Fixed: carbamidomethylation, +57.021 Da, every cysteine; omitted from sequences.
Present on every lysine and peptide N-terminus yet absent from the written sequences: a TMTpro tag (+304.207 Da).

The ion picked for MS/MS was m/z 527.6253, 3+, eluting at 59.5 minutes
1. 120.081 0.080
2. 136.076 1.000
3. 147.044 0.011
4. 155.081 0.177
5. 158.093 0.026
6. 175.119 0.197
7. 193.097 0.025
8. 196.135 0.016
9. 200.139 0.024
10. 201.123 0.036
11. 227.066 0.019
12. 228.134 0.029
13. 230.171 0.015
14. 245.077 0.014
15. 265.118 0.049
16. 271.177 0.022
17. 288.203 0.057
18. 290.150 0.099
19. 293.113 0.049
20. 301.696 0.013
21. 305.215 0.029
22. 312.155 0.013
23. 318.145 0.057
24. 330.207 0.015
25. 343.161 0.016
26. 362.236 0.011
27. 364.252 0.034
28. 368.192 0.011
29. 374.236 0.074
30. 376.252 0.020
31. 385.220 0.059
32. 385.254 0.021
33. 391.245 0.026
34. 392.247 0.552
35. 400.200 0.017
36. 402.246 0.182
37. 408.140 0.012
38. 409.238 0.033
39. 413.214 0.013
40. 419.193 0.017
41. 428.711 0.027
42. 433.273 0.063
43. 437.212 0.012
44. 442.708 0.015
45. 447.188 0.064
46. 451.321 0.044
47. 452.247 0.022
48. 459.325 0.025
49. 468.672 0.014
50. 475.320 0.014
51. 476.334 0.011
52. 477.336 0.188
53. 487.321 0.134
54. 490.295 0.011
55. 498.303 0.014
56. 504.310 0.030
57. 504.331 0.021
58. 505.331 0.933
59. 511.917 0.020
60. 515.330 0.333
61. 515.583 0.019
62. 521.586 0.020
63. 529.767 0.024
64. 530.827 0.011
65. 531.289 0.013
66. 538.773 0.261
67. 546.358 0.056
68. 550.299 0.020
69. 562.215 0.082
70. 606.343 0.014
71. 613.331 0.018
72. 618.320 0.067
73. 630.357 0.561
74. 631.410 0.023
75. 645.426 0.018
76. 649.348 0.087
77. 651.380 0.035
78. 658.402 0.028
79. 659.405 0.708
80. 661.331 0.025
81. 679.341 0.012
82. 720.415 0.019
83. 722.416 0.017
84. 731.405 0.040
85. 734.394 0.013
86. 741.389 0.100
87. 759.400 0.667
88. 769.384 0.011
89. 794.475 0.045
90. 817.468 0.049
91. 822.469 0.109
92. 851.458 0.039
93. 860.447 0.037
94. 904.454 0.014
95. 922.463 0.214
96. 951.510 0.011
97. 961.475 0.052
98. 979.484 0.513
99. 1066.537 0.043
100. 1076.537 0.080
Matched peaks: imm. Y = 136.076 | b2 = 505.331 | b4 = 659.405 | y6 = 759.400 | y5 = 630.357 | b1 = 392.247 | y8 = 979.484 | y4 = 515.330 | y9^2 = 538.773 | y7 = 922.463 | y1 = 175.119 | a2 = 477.336 | y3 = 402.246 | internal-PG = 155.081 | b2-H2O = 487.321 | b5 = 822.469 | y6-H2O = 741.389 | internal-PGYED = 562.215 | y9 = 1076.537 | internal-PGYE = 447.188 | y3-NH3 = 385.220 | y2 = 288.203 | internal-PGY = 318.145 | y8-H2O = 961.475 | internal-YE-CO = 265.118 | internal-YE = 293.113 | a5 = 794.475 | b7 = 1066.537 | a1 = 364.252 | internal-IN = 228.134 | intact tag = 305.215 | y1-NH3 = 158.093 | y9-H2O^2 = 529.767 | internal-IN-CO = 200.139 | a4 = 631.410 | y2-NH3 = 271.177 | internal-ED-H2O = 227.066 | y5-NH3 = 613.331 | internal-DIN = 343.161 | y4-NH3 = 498.303 | internal-ED = 245.077 | y7-H2O = 904.454 | internal-YED = 408.140 | b6 = 951.510
Possible sequences:
  SIPGYEDINLR (very high, 99%)
PTMs: only the fixed ones
Elemental formula: C64[13C]7H114N16[15N]2O22
Monoisotopic mass: 1579.8531 Da
Matched intensity: 83%
Bonds covered: 10 of 10
Neutral mass: 1579.854 Da

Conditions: The specimen is from Mus musculus. The sample: extract: streptavidin-enriched biotinylated proteins; fraction: fraction 5. Digestion enzyme: trypsin. Note that fragmentation was by HCD.